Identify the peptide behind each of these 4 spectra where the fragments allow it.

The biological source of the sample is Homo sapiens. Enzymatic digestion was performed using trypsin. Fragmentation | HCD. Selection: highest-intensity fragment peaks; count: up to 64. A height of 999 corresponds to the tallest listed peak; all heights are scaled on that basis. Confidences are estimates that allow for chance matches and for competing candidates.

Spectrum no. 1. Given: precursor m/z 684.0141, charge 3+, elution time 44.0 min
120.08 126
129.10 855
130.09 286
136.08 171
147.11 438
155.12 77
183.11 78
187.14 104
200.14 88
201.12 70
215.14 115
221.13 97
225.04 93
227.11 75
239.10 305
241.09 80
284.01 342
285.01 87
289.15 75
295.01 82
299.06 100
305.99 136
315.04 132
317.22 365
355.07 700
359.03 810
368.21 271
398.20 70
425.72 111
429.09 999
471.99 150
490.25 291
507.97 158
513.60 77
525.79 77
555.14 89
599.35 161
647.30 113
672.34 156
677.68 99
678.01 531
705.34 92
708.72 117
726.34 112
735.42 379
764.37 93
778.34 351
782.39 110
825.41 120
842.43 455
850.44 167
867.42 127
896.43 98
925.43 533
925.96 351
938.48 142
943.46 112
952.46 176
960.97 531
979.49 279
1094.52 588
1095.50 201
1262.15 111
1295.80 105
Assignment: KAGTQIENIDEDFRDGLK at M+1
Assignment confidence: 0.90
Other possibilities: none
Theoretical neutral mass: 2048.0174 Da
Protein: Alpha-actinin-4 (ACTN4, O43707)
Peak annotations: y1 (147.11), y3 (317.22), y6 (735.42), y6^2+ (368.21), y7 (850.44), y7^2+ (425.72), y8 (979.49), y8^2+ (490.25), y9 (1094.52), y13^2+ (782.39), y17^2+ (960.97), b2 (200.14), b6 (599.35), b8 (842.43), y1-H2O (129.10), y1-NH3 (130.09), y17-NH3^2+ (952.46), b2-NH3 (183.11), b8-NH3 (825.41), b17-NH3^2+ (943.46), p-H2O^3+ (677.68), p-NH3^3+ (678.01), Imm-F (120.08)

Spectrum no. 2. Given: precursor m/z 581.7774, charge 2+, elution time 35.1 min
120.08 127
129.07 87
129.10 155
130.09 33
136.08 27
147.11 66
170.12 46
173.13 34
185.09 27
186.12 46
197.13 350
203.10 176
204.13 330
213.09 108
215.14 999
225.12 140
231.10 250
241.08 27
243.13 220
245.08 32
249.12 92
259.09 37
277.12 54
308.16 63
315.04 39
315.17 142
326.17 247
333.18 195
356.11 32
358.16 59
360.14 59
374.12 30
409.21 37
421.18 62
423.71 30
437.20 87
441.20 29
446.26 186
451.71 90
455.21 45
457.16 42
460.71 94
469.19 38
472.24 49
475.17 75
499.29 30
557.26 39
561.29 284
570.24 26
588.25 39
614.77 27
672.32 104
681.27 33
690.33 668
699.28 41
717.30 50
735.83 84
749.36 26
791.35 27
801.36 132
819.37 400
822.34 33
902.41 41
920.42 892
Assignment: Q(deam)ITEEDLEGK
Assignment confidence: 0.99
Other possibilities: none
Theoretical neutral mass: 1161.5401 Da
Protein: U4/U6.U5 small nuclear ribonucleoprotein 27 kDa protein (SNRNP27, Q8WVK2)
Peak annotations: y1 (147.11), y2 (204.13), y3 (333.18), y4 (446.26), y5 (561.29), y6 (690.33), y7 (819.37), y8 (920.42), y8^2+ (460.71), b2 (243.13), b6 (717.30), y1-H2O (129.10), y1-NH3 (130.09), y2-H2O (186.12), y3-H2O (315.17), y6-H2O (672.32), y7-H2O (801.36), y8-H2O (902.41), y8-H2O^2+ (451.71), b2-H2O (225.12), b3-H2O (326.17), b4-H2O (455.21), b6-H2O (699.28), a2 (215.14), TE-CO internal (203.10), TE-H2O internal (213.09), TE internal (231.10), EE-H2O internal (241.08), ED internal (245.08), EE internal (259.09), EED-H2O internal (356.11), EDL internal (358.16), TEE internal (360.14), EED internal (374.12), TEED internal (475.17)

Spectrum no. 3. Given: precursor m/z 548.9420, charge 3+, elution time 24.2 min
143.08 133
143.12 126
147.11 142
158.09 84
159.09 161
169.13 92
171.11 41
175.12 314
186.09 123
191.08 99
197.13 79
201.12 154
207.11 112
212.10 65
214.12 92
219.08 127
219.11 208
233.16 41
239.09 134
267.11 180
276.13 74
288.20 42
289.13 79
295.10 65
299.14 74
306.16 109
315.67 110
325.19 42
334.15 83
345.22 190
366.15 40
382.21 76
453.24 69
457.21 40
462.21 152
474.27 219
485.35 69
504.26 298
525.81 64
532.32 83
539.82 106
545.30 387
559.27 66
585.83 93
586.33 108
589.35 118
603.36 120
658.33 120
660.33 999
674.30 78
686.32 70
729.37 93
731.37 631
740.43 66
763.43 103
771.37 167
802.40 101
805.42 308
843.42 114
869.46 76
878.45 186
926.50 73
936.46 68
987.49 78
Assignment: WFQPVANAADAEAVR
Assignment confidence: 0.99
Other possibilities: none
Theoretical neutral mass: 1643.8056 Da
Protein: Insulin receptor substrate 4 (IRS4, O14654)
Peak annotations: y1 (175.12), y3 (345.22), y4 (474.27), y5 (545.30), y6 (660.33), y7 (731.37), y8 (802.40), y10 (987.49), b2 (334.15), b3 (462.21), b4 (559.27), b5 (658.33), b6 (729.37), b7 (843.42), y1-NH3 (158.09), a2 (306.16), AA internal (143.08), VA-CO internal (143.12), PV-CO internal (169.13), VA internal (171.11), AN internal (186.09), PV internal (197.13), FQ internal (276.13), QPV internal (325.19), PVAN internal (382.21), PVANA internal (453.24), Imm-W (159.09)

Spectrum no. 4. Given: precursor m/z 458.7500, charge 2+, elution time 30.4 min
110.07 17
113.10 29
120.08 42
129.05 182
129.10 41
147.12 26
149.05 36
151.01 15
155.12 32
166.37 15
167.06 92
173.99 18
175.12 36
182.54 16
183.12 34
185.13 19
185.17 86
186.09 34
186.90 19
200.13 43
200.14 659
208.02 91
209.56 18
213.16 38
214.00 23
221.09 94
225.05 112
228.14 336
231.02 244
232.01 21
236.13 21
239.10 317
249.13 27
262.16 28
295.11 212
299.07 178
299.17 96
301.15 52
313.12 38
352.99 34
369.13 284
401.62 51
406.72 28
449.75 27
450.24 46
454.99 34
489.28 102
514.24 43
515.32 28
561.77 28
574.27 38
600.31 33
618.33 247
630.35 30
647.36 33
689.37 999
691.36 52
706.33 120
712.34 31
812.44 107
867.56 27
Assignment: NLAENISR
Assignment confidence: 0.65
Other possibilities: none
Peak annotations: y1 (175.12), y2 (262.16), y4 (489.28), y5 (618.33), y6 (689.37), b2 (228.14), b3 (299.17), y5-H2O (600.31), a2 (200.14), p-H2O^2+ (449.75), p-NH3^2+ (450.24), LA internal (185.13)